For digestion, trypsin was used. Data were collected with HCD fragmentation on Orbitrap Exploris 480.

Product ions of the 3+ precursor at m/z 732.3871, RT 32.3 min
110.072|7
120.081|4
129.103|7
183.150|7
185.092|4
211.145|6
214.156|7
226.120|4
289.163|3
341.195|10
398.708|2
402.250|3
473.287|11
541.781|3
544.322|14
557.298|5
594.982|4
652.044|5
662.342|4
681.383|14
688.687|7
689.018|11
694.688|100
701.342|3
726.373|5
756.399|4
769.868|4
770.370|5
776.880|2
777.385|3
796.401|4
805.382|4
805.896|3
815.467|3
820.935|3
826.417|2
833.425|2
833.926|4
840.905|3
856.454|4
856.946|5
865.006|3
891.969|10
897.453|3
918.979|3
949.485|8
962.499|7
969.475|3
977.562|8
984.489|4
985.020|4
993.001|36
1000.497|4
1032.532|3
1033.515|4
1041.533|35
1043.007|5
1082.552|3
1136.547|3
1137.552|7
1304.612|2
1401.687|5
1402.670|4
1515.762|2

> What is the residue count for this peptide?
21 amino acid residues.

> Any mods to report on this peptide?
No, there is none to report.

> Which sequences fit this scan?
IPSDAAERLELGFDHAALGGR (99%)

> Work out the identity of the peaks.
y3 289.163, y4 402.250, y5 473.287, y6 544.322, y7 681.383, y7++ 341.195, y8 796.401, y8++ 398.708, y10 1000.497, y11++ 557.298, y15++ 820.935, y16++ 856.454, y17++ 891.969, y18++ 949.485, y19++ 993.001, y20++ 1041.533, y20+++ 694.688, b2 211.145, b10 1082.552, b10++ 541.781, b15++ 826.417, b17++ 897.453, y19-NH3++ 984.489, y20-H2O++ 1032.532, a2 183.150, precursor-H2O+++ 726.373, internal-PS 185.092, Imm-H 110.072, Imm-F 120.081